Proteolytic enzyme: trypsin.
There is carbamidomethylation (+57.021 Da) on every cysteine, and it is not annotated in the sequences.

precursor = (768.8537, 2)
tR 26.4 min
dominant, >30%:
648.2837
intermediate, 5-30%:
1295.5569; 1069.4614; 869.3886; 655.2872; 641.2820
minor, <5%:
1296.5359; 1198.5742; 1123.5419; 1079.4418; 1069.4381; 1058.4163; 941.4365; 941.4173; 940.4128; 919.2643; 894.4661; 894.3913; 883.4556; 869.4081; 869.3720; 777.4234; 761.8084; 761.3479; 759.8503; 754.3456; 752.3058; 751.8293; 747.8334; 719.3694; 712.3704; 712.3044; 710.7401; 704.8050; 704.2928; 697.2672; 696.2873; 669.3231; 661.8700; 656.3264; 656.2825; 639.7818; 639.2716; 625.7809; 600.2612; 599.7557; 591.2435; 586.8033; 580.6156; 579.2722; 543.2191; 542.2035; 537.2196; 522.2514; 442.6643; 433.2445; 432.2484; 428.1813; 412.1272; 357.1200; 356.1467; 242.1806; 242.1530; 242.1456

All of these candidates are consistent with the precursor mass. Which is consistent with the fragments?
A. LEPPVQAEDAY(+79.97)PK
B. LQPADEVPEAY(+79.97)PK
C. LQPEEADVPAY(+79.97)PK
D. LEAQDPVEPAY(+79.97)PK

Candidate C, LQPEEADVPAY(+79.97)PK.

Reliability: 0.99
Peak identities: 242.1530 (b2), 356.1467 (int(PEE)), 412.1272 (int(PAY(+79.97))), 579.2722 (b5-H2O), 591.2435 (y10-NH3²⁺), 599.7557 (y10²⁺), 600.2612 (y10²⁺+i), 639.2716 (y11-H2O²⁺), 641.2820 (int(PEEADV)), 648.2837 (y11²⁺), 655.2872 (y5), 712.3044 (y12²⁺), 754.3456 (y6), 759.8503 (precursor-H2O²⁺), 869.3886 (y7), 940.4128 (y8), 941.4173 (y8+i), 1069.4614 (y9), 1295.5569 (y11)